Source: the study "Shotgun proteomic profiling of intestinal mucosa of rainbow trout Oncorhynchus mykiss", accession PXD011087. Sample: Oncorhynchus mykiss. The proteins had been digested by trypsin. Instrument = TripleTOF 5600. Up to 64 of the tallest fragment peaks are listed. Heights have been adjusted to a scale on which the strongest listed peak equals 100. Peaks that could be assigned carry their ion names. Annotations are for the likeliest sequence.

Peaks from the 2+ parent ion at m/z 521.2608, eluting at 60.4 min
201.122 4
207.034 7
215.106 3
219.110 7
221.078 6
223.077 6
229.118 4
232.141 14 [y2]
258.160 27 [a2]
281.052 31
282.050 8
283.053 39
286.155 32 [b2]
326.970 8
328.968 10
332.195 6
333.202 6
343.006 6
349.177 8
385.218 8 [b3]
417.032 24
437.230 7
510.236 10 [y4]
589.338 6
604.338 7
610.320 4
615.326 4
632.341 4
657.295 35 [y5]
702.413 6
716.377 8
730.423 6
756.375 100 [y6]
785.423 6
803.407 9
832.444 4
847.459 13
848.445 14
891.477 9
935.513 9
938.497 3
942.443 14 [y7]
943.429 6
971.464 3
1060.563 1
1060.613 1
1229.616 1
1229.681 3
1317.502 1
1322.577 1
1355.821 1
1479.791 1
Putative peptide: VWVFYDGR, probability 99%
Modifications: none
Chemical formula: C51H68N12O12
Calculated monoisotopic mass: 1040.5080 Da
Explained intensity: 43%
Backbone bonds with an ion: 5 of 7
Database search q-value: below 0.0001
Measured neutral mass: 1040.507 Da
Order not shown by the fragments: Y5-D6, G7-R8